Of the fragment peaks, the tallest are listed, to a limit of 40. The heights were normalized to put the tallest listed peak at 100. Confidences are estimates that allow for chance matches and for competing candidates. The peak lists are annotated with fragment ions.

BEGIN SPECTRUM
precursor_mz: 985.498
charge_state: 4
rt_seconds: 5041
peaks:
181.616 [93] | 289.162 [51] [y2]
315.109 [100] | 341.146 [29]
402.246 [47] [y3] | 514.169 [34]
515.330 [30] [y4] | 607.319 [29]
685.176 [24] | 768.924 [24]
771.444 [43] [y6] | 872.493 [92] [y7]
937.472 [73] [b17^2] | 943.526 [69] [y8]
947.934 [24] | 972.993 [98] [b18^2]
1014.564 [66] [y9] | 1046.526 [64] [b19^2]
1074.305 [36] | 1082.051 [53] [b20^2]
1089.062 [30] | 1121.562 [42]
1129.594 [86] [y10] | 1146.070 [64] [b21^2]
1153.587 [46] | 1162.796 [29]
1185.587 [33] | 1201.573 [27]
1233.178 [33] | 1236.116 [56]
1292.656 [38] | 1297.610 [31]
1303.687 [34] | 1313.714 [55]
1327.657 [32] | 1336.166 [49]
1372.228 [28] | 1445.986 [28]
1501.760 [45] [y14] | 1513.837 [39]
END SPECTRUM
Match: [-17.0265]-QVAGSM[+15.9949]KLELAQYREVAAFAQFGSDLDAATQQLLNR (prob. 0.90)
Monoisotopic mass: 3937.9633 Da; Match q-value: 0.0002; Protein match: ATP synthase subunit alpha, mitochondrial (blw, P35381); Taxon: Drosophila melanogaster; Residues the ladder does not order: Q1-A17, G23-L26, N35-R36

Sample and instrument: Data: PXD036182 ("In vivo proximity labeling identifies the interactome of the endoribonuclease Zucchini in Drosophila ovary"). Material from Drosophila melanogaster was analysed. Digested with trypsin. The instrument in this experiment was Orbitrap Eclipse; ions were fragmented by HCD.